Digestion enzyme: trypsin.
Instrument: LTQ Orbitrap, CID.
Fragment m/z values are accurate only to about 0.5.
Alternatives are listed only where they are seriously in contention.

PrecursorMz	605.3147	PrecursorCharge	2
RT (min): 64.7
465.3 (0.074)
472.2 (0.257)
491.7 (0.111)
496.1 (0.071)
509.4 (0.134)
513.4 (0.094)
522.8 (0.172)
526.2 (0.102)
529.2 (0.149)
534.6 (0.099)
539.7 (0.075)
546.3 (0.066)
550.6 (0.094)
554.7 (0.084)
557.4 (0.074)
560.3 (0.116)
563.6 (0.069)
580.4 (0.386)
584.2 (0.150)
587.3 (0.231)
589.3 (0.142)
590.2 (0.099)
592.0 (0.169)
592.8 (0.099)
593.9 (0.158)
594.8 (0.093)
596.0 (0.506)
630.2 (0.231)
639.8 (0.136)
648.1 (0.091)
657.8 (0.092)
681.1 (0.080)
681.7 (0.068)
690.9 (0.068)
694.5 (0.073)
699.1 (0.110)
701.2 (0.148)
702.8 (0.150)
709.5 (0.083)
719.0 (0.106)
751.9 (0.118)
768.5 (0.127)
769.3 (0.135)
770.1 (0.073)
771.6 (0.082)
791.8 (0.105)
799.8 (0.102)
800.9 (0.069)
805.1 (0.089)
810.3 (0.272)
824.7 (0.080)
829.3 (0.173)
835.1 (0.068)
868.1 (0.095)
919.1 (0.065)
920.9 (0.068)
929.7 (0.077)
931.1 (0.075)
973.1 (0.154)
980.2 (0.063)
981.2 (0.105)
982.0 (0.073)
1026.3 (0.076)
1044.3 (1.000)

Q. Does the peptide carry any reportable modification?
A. None to report.

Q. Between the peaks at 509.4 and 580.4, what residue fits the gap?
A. The spacing comes out at 71.0. That corresponds to alanine (A), residue mass 71.0.

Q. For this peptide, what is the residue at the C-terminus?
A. Residue: phenylalanine (F).

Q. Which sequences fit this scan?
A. VLPAQATEYAF
Conf.: confident

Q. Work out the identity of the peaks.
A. 529.2 = y4, 630.2 = y5 +T, 701.2 = y6 +A, 829.3 = y7 +Q, 509.4 = b5, 580.4 = b6 +A, 681.1 = b7 +T, 810.3 = b8 +E, 1044.3 = b10 +YA, 1026.3 = b10-H2O, 596.0 = prec-H2O^2

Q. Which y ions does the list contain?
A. y4, y5, y6 and y7.

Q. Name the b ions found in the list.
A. b5, b6, b7, b8 and b10.